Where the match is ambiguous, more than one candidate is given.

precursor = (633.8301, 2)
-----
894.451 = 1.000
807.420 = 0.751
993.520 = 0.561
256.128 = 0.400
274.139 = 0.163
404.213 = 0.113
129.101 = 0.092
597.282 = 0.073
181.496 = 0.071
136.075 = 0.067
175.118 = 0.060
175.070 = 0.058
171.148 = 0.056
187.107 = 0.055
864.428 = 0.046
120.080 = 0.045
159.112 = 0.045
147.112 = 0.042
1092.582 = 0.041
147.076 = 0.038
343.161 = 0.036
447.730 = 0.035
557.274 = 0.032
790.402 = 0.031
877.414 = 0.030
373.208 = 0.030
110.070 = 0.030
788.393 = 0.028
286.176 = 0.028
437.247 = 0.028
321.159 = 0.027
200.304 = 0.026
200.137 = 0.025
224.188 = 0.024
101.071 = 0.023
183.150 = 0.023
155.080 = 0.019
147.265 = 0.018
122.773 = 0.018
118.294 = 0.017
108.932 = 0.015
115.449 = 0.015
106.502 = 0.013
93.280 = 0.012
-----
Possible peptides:
#1 SSVVSPLC(cam)VYR 0.99
Mods: carbamidomethylation on C8
Formula: C55H91N15O17S
Precursor mass error: +1.5 ppm
Matched intensity: 83%
Protein: Transcription initiation factor TFIID subunit TAF5 (TAF5, S8FCN0)
Residues: 748-758
Order not shown by the fragments: P6-L7, V9-Y10
Annotated peaks:
-----
894.451 = 1.000 "y7"
807.420 = 0.751 "y6"
993.520 = 0.561 "y8"
256.128 = 0.400 "b3-H2O"
274.139 = 0.163 "b3"
404.213 = 0.113 "y6^2"
129.101 = 0.092 "unknown"
597.282 = 0.073 "y4"
181.496 = 0.071 "unknown"
136.075 = 0.067 "immonium Y"
175.118 = 0.060 "y1"
175.070 = 0.058 "b2"
171.148 = 0.056 "unknown"
187.107 = 0.055 "internal-SV"
864.428 = 0.046 "unknown"
120.080 = 0.045 "unknown"
159.112 = 0.045 "internal-SV-CO"
147.112 = 0.042 "unknown"
1092.582 = 0.041 "y9"
147.076 = 0.038 "a2"
343.161 = 0.036 "unknown"
447.730 = 0.035 "y7^2"
557.274 = 0.032 "unknown"
790.402 = 0.031 "unknown"
877.414 = 0.030 "y7-NH3"
373.208 = 0.030 "b4"
110.070 = 0.030 "unknown"
788.393 = 0.028 "unknown"
286.176 = 0.028 "internal-SVV"
437.247 = 0.028 "y3"
321.159 = 0.027 "y2-NH3"
200.304 = 0.026 "unknown"
200.137 = 0.025 "unknown"
224.188 = 0.024 "unknown"
101.071 = 0.023 "unknown"
183.150 = 0.023 "unknown"
155.080 = 0.019 "unknown"
147.265 = 0.018 "unknown"
122.773 = 0.018 "unknown"
118.294 = 0.017 "unknown"
108.932 = 0.015 "unknown"
115.449 = 0.015 "unknown"
106.502 = 0.013 "unknown"
93.280 = 0.012 "unknown"
-----

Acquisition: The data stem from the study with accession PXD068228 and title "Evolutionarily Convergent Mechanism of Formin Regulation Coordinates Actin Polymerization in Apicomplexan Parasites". This one is from Toxoplasma gondii ME49. Experimental condition: strain: ME49; extract: in-gel tryptic digest. Proteins were subjected to digestion with trypsin. Data acquired on Orbitrap Eclipse.